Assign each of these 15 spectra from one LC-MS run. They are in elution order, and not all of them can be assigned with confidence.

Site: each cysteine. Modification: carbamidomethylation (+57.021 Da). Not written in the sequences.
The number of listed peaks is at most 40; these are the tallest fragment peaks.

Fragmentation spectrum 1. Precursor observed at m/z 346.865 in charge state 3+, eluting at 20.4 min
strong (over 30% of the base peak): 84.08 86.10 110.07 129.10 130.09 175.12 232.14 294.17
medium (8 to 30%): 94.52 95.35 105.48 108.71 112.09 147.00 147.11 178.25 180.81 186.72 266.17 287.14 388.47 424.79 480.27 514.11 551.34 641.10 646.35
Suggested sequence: RHVSVIDGR
Confidence in the match: 98%
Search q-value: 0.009
Precursor neutral mass: 1037.573 Da
Explained peaks: y2 at 232.14, imm. L/I at 86.10, imm. H at 110.07, b2 at 294.17, y1 at 175.12, imm. R-NH3 at 112.09, y6 at 646.35, b4 at 480.27, a2 at 266.17

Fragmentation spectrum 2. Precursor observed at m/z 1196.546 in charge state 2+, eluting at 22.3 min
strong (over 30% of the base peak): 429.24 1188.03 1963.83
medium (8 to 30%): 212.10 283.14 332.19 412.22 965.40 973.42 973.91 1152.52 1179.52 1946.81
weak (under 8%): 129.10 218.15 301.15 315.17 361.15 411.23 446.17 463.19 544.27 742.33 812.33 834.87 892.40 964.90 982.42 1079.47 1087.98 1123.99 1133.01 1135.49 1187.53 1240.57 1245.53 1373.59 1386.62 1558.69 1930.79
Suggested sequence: QGGYGQQGGYRPHNANYDPNAK
Confidence in the match: 90%
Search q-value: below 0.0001
Precursor neutral mass: 2391.077 Da
Explained peaks: y4 at 429.24, b18 at 1963.83, precursor-NH3^2 at 1188.03, b18-NH3^2 at 973.91, b18-NH3 at 1946.81, PNA internal at 283.14, b18-H2O^2 at 973.42, PN internal at 212.10, y4-NH3 at 412.22, y3 at 332.19, b11 at 1152.52, y2 at 218.15, precursor-H2O^2 at 1187.53, y5 at 544.27, b11-NH3 at 1135.49, b18^2 at 982.42, y3-NH3 at 315.17, y11 at 1240.57, b13 at 1386.62, b5-NH3 at 446.17, y4-H2O at 411.23, y21-NH3^2 at 1123.99, b16-NH3^2 at 834.87, y8 at 892.40, b5 at 463.19, b20^2 at 1087.98, y1-H2O at 129.10, b14-NH3^2 at 742.33

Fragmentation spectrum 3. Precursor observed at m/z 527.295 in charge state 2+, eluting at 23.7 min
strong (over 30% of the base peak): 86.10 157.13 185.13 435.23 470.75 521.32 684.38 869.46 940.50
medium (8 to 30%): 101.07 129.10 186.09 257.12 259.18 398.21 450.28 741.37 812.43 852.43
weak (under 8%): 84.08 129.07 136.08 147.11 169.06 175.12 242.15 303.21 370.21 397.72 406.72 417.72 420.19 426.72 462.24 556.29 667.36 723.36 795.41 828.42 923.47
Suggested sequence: IAGQYAFRK
Confidence in the match: 99%
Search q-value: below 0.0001
Precursor neutral mass: 1052.575 Da
Explained peaks: y7 at 869.46, imm. L/I at 86.10, y5 at 684.38, y8 at 940.50, y8^2 at 470.75, a2 at 157.13, b2 at 185.13, y7^2 at 435.23, y4 at 521.32, GQ internal at 186.09, y1-H2O at 129.10, y3 at 450.28, y6-NH3^2 at 398.21, y7-NH3 at 852.43, AGQ internal at 257.12, y6 at 812.43, imm. Q at 101.07, y7-NH3^2 at 426.72, y8-NH3^2 at 462.24, b3 at 242.15, b4 at 370.21, AG internal at 129.07, y8-NH3 at 923.47, y1 at 147.11, y2 at 303.21, imm. K-NH3 at 84.08, y6^2 at 406.72, AGQY internal at 420.19, imm. Y at 136.08, y6-NH3 at 795.41, y5-NH3 at 667.36

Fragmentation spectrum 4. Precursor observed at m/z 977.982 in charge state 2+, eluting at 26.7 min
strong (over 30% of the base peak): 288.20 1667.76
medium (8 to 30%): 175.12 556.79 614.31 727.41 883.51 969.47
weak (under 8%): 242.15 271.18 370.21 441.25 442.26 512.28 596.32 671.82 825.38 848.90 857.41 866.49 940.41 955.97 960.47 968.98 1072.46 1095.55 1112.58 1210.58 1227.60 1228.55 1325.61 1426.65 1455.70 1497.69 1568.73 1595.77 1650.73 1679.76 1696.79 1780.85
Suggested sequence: IQQAATDDNDRPINDIR
Confidence in the match: 99%
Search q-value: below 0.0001
Precursor neutral mass: 1953.949 Da
Explained peaks: y2 at 288.20, b15 at 1667.76, precursor-NH3^2 at 969.47, y6 at 727.41, y10^2 at 614.31, y9^2 at 556.79, y7 at 883.51, y1 at 175.12, b2 at 242.15, b11 at 1228.55, precursor-H2O^2 at 968.98, b3 at 370.21, y9 at 1112.58, b15-NH3 at 1650.73, y12-NH3 at 1426.65, y7-NH3 at 866.49, y14-NH3 at 1568.73, b4 at 441.25, y9-NH3 at 1095.55, b12 at 1325.61, y2-NH3 at 271.18, y13-NH3 at 1497.69, y10-NH3 at 1210.58, b16 at 1780.85, b5 at 512.28, b10 at 1072.46, y15^2 at 857.41, y10 at 1227.60, y15-NH3^2 at 848.90, y11^2 at 671.82, y15-NH3 at 1696.79

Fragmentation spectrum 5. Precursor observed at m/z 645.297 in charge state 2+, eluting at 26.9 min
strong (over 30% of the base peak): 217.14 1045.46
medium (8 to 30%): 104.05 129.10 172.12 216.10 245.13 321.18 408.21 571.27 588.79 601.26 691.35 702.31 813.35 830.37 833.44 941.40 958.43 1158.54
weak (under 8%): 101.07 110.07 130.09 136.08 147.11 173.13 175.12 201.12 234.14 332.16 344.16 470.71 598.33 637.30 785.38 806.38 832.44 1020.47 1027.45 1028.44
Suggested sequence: MLSQQMYSSSK
Confidence in the match: 99%
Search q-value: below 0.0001
Precursor neutral mass: 1288.579 Da
Explained peaks: a2 at 217.14, y9 at 1045.46, y7 at 830.37, y5 at 571.27, y6 at 702.31, b2 at 245.13, y4 at 408.21, y1-H2O at 129.10, SQ internal at 216.10, imm. M at 104.05, y7-NH3 at 813.35, y8 at 958.43, y8-NH3 at 941.40, y10 at 1158.54, y3 at 321.18, y1 at 147.11, y9-NH3 at 1028.44, SQQ internal at 344.16, b3 at 332.16, y8-H2O^2 at 470.71, imm. Y at 136.08, y9-H2O at 1027.45, imm. Q at 101.07, y1-NH3 at 130.09, y2 at 234.14, LS-CO internal at 173.13, LS internal at 201.12

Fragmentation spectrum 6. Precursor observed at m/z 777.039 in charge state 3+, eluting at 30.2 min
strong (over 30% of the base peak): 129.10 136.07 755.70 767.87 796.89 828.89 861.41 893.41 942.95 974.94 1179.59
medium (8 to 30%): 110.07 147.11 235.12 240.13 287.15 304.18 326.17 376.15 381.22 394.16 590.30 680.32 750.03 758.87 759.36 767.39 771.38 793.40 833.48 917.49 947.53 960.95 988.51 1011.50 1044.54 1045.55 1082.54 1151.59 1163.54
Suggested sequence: FRPTYEM(+15.99)YARPIDEYPHK
Confidence in the match: 90%
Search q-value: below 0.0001
Precursor neutral mass: 2328.095 Da
Explained peaks: precursor-CH4SO^3 at 755.70, b14^2 at 893.41, y1-H2O at 129.10, b15^2 at 974.94, imm. Y at 136.07, b13^2 at 828.89, b2-NH3 at 287.15, b12^2 at 771.38, y3 at 381.22, y1 at 147.11, b2 at 304.18, imm. H at 110.07, y12-H2O^2 at 759.36, PID internal at 326.17, TYE-H2O internal at 376.15, TYE internal at 394.16

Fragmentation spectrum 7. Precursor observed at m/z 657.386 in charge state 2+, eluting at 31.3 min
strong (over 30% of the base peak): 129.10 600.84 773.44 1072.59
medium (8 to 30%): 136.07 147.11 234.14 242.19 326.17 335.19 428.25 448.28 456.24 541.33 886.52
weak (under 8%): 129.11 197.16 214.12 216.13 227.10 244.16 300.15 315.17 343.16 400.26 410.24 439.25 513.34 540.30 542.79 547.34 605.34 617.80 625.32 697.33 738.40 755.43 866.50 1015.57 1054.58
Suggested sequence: LKGEIPEVITSK
Confidence in the match: 99%
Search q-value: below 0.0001
Precursor neutral mass: 1312.757 Da
Explained peaks: y1-H2O at 129.10, y10 at 1072.59, y7 at 773.44, y11^2 at 600.84, b2 at 242.19, y8 at 886.52, b4 at 428.25, y3 at 335.19, b5 at 541.33, PEV internal at 326.17, y4 at 448.28, y1 at 147.11, y2 at 234.14, IPEV internal at 439.25, y5 at 547.34, a5 at 513.34, y10-H2O at 1054.58, b8 at 866.50, y7-H2O at 755.43, y9 at 1015.57, PEVIT internal at 540.30, PE internal at 227.10, GEI internal at 300.15, a4 at 400.26, y2-H2O at 216.13, b4-H2O at 410.24, KGE internal at 315.17

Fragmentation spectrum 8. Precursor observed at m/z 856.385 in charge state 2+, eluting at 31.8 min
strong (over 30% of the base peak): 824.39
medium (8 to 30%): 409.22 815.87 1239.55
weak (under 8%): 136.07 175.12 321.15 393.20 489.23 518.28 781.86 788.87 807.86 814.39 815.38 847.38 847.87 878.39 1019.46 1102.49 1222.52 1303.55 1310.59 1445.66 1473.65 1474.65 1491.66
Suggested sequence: RFQNM(+15.99)ANYFDAYR
Confidence in the match: 90%
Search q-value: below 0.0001
Precursor neutral mass: 1710.755 Da
Explained peaks: precursor-CH4SO^2 at 824.39, y3 at 409.22, b10-CH4SO at 1239.55, y1 at 175.12, precursor-NH3^2 at 847.87, b10 at 1303.55, imm. Y at 136.07, y12-CH4SO at 1491.66, y2-NH3 at 321.15, b11-CH4SO at 1310.59, b7-CH4SO at 814.39, b12-CH4SO 13C at 1474.65, y8 at 1019.46, b12-CH4SO at 1473.65, y9-CH4SO at 1102.49, precursor-H2O^2 at 847.38, b7 at 878.39

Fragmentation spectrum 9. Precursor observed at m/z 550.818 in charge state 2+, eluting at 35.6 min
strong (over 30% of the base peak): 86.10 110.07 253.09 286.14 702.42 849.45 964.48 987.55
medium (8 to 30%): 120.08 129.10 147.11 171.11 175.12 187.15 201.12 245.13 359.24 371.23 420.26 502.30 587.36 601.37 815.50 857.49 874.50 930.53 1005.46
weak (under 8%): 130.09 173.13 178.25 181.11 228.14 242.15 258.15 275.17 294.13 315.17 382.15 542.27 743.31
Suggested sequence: IGDITVNLQK
Confidence in the match: 99%
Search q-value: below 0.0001
Precursor neutral mass: 1099.621 Da
Explained peaks: imm. L/I at 86.10, y9 at 987.55, y6 at 702.42, b3 at 286.14, y1-H2O at 129.10, y4 at 502.30, y8 at 930.53, b2 at 171.11, y5 at 601.37, TV internal at 201.12, y7 at 815.50, y3-NH3 at 371.23, y1 at 147.11, a3 at 258.15, y2 at 275.17, LQ internal at 242.15, NL internal at 228.14, TV-CO internal at 173.13, y1-NH3 at 130.09, TVN internal at 315.17
Looks chimeric with: HDFDIDALR (2+, m/z 551.27): y1 at 175.12, b2 at 253.09, y3 at 359.24, y5 at 587.36, b6 at 743.31, y7 at 849.45, y8 at 964.48

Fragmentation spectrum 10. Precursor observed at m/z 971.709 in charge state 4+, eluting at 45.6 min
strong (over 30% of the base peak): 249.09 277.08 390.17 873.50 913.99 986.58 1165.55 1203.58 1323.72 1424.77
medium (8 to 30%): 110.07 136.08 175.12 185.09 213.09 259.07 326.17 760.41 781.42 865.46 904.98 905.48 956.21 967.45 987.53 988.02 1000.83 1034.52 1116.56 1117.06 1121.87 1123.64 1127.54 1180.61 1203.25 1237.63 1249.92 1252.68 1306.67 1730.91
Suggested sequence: M(+15.99)ELDDYTFNQHNKEEFPPAHTAEHLLNQLMVR
Confidence in the match: 99%
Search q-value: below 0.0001
Precursor neutral mass: 3882.807 Da
Explained peaks: y16^2 at 913.99, b2 at 277.08, y7 at 873.50, b3 at 390.17, y30^3 13C at 1203.58, a2 at 249.09, y29^3 at 1165.55, y11 at 1323.72, y8 at 986.58, y12 at 1424.77, y6 at 760.41, y15^2 at 865.46, y10 at 1252.68, y9 at 1123.64, y26^3 at 1034.52, y17^2 13C at 988.02, y19^2 13C at 1117.06, b2-H2O at 259.07, y1 at 175.12, y16-NH3^2 at 905.48, y25^3 at 1000.83, imm. H at 110.07, y30^3 at 1203.25, b3-CH4SO at 326.17, y13^2 at 781.42, imm. Y at 136.08, y21^2 at 1237.63, b2-CH4SO at 213.09, y16-H2O^2 at 904.98, y19^2 at 1116.56, y20^2 at 1180.61, precursor-NH3^4 at 967.45, y17^2 at 987.53

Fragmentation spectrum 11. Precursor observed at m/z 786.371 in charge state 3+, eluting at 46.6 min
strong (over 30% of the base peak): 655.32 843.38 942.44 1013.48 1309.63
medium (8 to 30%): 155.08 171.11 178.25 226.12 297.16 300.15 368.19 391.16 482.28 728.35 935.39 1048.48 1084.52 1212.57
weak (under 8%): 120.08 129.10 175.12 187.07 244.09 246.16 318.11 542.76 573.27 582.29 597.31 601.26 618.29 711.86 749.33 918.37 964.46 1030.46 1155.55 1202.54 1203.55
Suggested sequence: LGEMGGFENLPGAAAVDMDHVAR
Confidence in the match: 99%
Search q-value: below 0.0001
Precursor neutral mass: 2356.091 Da
Explained peaks: y13 at 1309.63, y13^2 at 655.32, y7 at 843.38, y8 at 942.44, y9 at 1013.48, b3 at 300.15, y10 at 1084.52, y4 at 482.28, y12 at 1212.57, y6 at 728.35, b2 at 171.11, b10 at 1048.48, PGA internal at 226.12, PGAA internal at 297.16, b9 at 935.39, PG internal at 155.08, PGAAA internal at 368.19, FEN internal at 391.16, y14^2 at 711.86, y5 at 597.31, y11 at 1155.55, imm. F at 120.08, GE internal at 187.07, EN internal at 244.09, y2 at 246.16, GEM internal at 318.11, y10^2 at 542.76, b10-H2O at 1030.46, y1 at 175.12, b12 13C at 1203.55, b12 at 1202.54, b9-NH3 at 918.37

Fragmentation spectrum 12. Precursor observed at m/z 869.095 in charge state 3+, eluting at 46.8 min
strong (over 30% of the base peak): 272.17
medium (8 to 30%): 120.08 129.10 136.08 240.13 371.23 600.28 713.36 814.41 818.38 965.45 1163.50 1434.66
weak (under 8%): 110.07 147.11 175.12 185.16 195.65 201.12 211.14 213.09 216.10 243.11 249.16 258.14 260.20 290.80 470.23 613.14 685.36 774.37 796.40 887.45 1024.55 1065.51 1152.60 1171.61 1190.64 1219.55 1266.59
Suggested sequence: VSFEHLTPLFPDEKFTLCGDPR
Confidence in the match: 90%
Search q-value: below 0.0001
Precursor neutral mass: 2604.263 Da
Explained peaks: y2 at 272.17, b7 at 814.41, imm. F at 120.08, b6 at 713.36, b5 at 600.28, y7 at 818.38, y8 at 965.45, EK-H2O internal at 240.13, y12 at 1434.66, b9 at 1024.55, y1 at 175.12, b7-H2O at 796.40, b10 at 1171.61, a6 at 685.36, imm. H at 110.07, PDEK internal at 470.23, PL internal at 211.14, EK internal at 258.14, PD internal at 213.09

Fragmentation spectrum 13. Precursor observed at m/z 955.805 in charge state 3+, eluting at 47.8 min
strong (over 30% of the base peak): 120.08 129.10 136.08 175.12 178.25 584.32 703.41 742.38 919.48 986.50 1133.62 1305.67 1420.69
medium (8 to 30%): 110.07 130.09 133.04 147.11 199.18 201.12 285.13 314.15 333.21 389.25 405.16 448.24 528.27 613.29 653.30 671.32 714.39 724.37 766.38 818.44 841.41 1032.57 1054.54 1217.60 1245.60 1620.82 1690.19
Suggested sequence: RQDAIGTPFCVTVDGDTLTDNTVTLR
Confidence in the match: 99%
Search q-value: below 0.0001
Precursor neutral mass: 2864.393 Da
Explained peaks: b7 at 742.38, y13 at 1420.69, y8 at 919.48, b5 at 584.32, y12 at 1305.67, imm. F at 120.08, y10 at 1133.62, b9 at 986.50, y1 at 175.12, y6 at 703.41, y15 at 1620.82, y9 at 1032.57, VT internal at 201.12, b7-H2O at 724.37, y3 at 389.25, PFC internal at 405.16, imm. C(cam) at 133.04, a7 at 714.39, y7 at 818.44, b11 at 1245.60

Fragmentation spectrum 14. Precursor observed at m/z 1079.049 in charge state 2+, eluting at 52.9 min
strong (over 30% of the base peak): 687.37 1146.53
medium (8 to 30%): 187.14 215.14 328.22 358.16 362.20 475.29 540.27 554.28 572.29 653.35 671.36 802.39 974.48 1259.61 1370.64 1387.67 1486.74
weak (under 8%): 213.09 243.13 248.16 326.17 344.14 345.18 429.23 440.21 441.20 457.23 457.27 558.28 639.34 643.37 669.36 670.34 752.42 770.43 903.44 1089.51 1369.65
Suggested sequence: TLIEDVVQLGDATDPDINTK
Confidence in the match: 99%
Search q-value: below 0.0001
Precursor neutral mass: 2156.083 Da
Explained peaks: y6 at 687.37, y11 at 1146.53, b2 at 215.14, y3 at 362.20, IED internal at 358.16, y12 at 1259.61, y4 at 475.29, b5 at 572.29, b6 at 671.36, y13-NH3 at 1370.64, a2 at 187.14, y9 at 974.48, y14 at 1486.74, b6-H2O at 653.35, y7 at 802.39, b5-H2O at 554.28, b3 at 328.22, y13 at 1387.67, PDIN internal at 440.21, y8 at 903.44, y6-H2O at 669.36, y6-NH3 at 670.34, b7 at 770.43, EDV internal at 344.14, y10 at 1089.51, IE internal at 243.13, a6 at 643.37, y2 at 248.16, b4 at 457.27, IEDV internal at 457.23, b7-H2O at 752.42, PDI internal at 326.17, y3-NH3 at 345.18, DPDI internal at 441.20, y13-H2O at 1369.65, DP internal at 213.09

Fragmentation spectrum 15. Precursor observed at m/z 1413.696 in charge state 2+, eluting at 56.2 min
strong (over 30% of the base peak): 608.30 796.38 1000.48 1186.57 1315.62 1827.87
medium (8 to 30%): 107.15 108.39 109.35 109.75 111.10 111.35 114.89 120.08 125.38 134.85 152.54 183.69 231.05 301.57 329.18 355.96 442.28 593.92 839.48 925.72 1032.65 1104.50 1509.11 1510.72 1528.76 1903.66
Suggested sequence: SGQQEGLSVINADLVESVGFSTGGFEAK
Confidence in the match: 60%
Precursor neutral mass: 2825.377 Da
Explained peaks: y10 at 1000.48, y8 at 796.38, y18 at 1827.87, y13 at 1315.62, y12 at 1186.57, y6 at 608.30, y3-H2O at 329.18, imm. F at 120.08

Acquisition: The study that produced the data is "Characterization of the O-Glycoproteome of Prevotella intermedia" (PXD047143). The origin of the sample is Prevotella intermedia ATCC 25611 = DSM 20706. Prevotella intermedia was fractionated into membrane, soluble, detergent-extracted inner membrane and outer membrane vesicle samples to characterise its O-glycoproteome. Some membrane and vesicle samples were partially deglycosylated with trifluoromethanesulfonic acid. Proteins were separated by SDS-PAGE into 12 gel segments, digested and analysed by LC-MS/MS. The sample: strain: ATCC 25611. The proteins had been digested by trypsin. Analysis was carried out on Orbitrap Fusion Lumos.